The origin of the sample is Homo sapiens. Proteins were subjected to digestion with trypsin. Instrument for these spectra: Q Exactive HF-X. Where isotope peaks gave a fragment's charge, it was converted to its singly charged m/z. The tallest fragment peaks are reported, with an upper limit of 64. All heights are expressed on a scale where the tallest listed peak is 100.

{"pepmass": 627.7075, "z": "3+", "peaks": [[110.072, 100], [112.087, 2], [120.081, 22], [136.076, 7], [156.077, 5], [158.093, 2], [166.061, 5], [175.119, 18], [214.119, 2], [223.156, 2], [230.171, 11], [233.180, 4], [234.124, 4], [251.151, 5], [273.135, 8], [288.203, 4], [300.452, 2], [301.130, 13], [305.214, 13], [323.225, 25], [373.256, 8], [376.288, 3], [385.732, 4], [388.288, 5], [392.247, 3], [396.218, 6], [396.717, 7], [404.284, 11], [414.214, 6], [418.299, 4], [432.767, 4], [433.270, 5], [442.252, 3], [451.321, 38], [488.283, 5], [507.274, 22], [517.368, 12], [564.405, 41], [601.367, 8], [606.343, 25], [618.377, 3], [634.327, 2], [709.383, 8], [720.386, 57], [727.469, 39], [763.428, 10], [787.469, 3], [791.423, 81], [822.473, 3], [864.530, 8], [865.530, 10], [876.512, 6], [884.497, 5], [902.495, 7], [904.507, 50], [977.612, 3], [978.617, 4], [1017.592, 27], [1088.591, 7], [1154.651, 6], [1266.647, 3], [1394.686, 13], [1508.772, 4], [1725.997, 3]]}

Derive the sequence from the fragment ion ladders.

The precursor appears at m/z 627.7075 with charge 3+; its neutral mass is 1880.101 Da.

From a start of water plus a proton (19.018), the y ions read from the C-terminal end:
y1 451.321: +432.303 = K(+304.21)
y2 564.405: +113.084 = L/I
y3 727.469: +163.064 = Y
y4 864.530: +137.061 = H
y5 977.612: +113.082 = L/I
Beyond the last y ion, up to the whole peptide (MH+): 903.50 = a gap, left open

Reading from the N-terminal end, the b series starts at a proton (1.007):
b1 392.247: +391.240 = S with the terminal +304.21
b2 507.274: +115.027 = D
b3 606.343: +99.069 = V
b4 720.386: +114.043 = N
b5 791.423: +71.037 = A
b6 904.507: +113.084 = L/I
b7 1017.592: +113.085 = L/I
b8 1154.651: +137.059 = H
The last b ion falls 708.45 short of MH+ minus water, which corresponds to a gap, left open

Sequence matched: [TMTpro]-SDVNAIIHYLK[TMTpro] (theoretical mass 1880.102 Da). The ladders do not distinguish L from I.

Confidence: 0.99
Peak labels: immonium H at 110.072, immonium Y at 136.076, internal VN at 214.119, internal IH-28 at 223.156, internal IH at 251.151, internal HY-28 at 273.135, internal HY at 301.130, intact tag at 305.214, b1 at 392.247, internal IHY at 414.214, y4(2+) at 432.767, y1 at 451.321, b2 at 507.274, y2 at 564.405, b3 at 606.343, b4 at 720.386, y3 at 727.469, a5 at 763.428, b5 at 791.423, y4 at 864.530, a6 at 876.512, b6 at 904.507, y5 at 977.612, b7 at 1017.592, b8 at 1154.651